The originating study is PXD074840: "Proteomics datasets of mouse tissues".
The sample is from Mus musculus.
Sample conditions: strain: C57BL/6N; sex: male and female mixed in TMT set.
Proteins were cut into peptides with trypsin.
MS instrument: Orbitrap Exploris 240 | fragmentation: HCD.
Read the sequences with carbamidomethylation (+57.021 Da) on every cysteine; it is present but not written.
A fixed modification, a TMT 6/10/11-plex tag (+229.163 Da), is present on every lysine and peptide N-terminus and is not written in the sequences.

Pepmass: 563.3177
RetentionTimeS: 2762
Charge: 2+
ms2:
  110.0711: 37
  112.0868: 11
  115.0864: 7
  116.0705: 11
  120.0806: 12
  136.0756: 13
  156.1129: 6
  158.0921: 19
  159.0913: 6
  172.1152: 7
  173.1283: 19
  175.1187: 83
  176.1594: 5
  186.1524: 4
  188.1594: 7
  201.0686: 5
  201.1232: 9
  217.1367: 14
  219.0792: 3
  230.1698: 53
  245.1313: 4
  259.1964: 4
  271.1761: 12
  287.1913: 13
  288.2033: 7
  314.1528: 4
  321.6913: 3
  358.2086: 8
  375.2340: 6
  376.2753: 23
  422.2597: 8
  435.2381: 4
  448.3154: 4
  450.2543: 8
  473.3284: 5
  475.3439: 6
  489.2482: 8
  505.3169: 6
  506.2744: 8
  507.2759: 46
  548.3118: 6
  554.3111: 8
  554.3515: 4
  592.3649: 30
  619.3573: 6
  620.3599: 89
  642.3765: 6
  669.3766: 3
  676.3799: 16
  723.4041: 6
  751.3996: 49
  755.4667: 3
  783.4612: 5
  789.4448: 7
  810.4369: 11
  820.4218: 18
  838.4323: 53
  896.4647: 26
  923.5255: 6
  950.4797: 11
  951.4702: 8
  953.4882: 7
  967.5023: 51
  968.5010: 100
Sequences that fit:
  GYGIMSIR 0.99
Elemental formula: C47[13C]4H85N12[15N]O13S
Matched intensity: 62%
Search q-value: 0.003
From protein: 2-oxoisovalerate dehydrogenase subunit alpha (Bckdha, Q3U3J1)
Observed mass: 1124.621 Da
Specificity: one end was not made by the enzyme
Explained peaks: 175.12: y1, 288.20: y2, 375.23: y3, 506.27: y4, 619.36: y5, 676.38: y6, 287.19: b1, 450.25: b2, 507.28: b3, 620.36: b4, 751.40: b5, 838.43: b6, 158.09: y1-NH3, 271.18: y2-NH3, 358.21: y3-NH3, 489.25: y4-NH3, 820.42: b6-H2O, 259.20: a1, 422.26: a2, 592.36: a4, 723.40: a5, 810.44: a6, 554.31: p-H2O²⁺, 173.13: internal SI-CO, 201.07: internal MS-H2O, 201.12: internal SI, 217.14: internal IM-CO, 219.08: internal MS, 245.13: internal IM, 112.09: immonium R-NH3, 136.08: immonium Y, 230.17: tag ion